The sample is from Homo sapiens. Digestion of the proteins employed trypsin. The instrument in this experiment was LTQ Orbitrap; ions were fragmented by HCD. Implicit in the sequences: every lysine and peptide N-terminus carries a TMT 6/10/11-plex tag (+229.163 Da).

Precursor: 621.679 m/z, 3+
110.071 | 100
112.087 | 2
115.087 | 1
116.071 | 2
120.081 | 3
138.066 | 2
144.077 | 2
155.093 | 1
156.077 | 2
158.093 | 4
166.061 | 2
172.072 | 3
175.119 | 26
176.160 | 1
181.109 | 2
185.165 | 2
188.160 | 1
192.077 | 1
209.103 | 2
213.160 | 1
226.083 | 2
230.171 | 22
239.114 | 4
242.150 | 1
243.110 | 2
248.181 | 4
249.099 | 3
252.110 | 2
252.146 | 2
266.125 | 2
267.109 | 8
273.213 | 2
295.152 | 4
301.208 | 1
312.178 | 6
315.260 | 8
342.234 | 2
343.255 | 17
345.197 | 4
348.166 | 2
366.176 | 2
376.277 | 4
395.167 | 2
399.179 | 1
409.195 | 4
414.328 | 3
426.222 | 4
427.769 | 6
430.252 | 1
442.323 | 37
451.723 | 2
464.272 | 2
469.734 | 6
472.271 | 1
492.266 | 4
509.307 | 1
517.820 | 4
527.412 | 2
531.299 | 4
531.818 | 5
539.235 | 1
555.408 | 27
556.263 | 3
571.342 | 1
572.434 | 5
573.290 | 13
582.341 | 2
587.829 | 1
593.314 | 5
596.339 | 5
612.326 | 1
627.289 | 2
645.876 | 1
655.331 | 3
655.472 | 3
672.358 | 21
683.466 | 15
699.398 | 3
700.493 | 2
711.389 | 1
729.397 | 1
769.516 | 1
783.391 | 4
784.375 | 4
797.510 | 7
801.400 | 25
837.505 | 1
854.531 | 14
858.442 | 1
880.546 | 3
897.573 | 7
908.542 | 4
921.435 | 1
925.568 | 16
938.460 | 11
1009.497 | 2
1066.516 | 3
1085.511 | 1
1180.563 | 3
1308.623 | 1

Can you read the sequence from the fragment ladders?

The neutral mass is 1862.015 Da for the 3+ precursor at m/z 621.679.

Stepping through the y ions from the C-terminus, beginning from water plus a proton (19.018):
y1 175.119: +156.101 = R
y2 312.178: +137.059 = H
y3 426.222: +114.044 = N
y4 573.290: +147.068 = F
y5 672.358: +99.068 = V
y6 801.400: +129.042 = E
y7 938.460: +137.060 = H
y8 1009.497: +71.037 = A
y9 1066.516: +57.019 = G
y10 1180.563: +114.047 = N
y11 1308.623: +128.060 = Q
From: last y ion; to: whole peptide (MH+); difference: 554.40 = unidentified residues

Start at 1.007 (a proton) and follow the b series from the N-terminus:
b1 343.255: +342.248 = L/I with the terminal +229.16
b2 442.323: +99.068 = V
b3 555.408: +113.085 = L/I
b4 683.466: +128.058 = Q
b5 797.510: +114.044 = N
b6 854.531: +57.021 = G
b7 925.568: +71.037 = A

IVLQNGAHEVFNHR, calculated mass 1862.011 Da, is the peptide that was matched. Caveat: nothing in these steps tells L from I.

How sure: very high
Fragment ions:
imm H: 110.071
b2: 442.323
b3: 555.408
y1: 175.119
y6: 801.400
whole tag: 230.171
y5: 672.358
b1: 343.255
b7: 925.568
b4: 683.466
b6: 854.531
y4: 573.290
y7: 938.460
a1: 315.260
HE internal: 267.109
a7: 897.573
b5: 797.510
y7 2+: 469.734
y2: 312.178
b9 2+: 596.339
b8 2+: 531.818
y6-NH3: 784.375
y2-NH3: 295.152
y3: 426.222
HE-CO internal: 239.114
y3-NH3: 409.195
y1-NH3: 158.093
b7-NH3: 908.542
y6-H2O: 783.391
y5-NH3: 655.331
y9: 1066.516
y10: 1180.563
y4-NH3: 556.263
a4: 655.472
imm F: 120.081
NG internal: 172.072
a2: 414.328
HE-H2O internal: 249.099
imm R-NH3: 112.087
QN internal: 243.110
NH internal: 252.110
HEV-H2O internal: 348.166
AH internal: 209.103
y8: 1009.497
a3: 527.412
GAH internal: 266.125
VL-CO internal: 185.165
AH-CO internal: 181.109
GAHE internal: 395.167
HEV internal: 366.176
NG-CO internal: 144.077
VL internal: 213.160
LQ internal: 242.150
b9-NH3 2+: 587.829
y11: 1308.623
b6-NH3: 837.505
FNH internal: 399.179
a5: 769.516
b10 2+: 645.876
y7-NH3: 921.435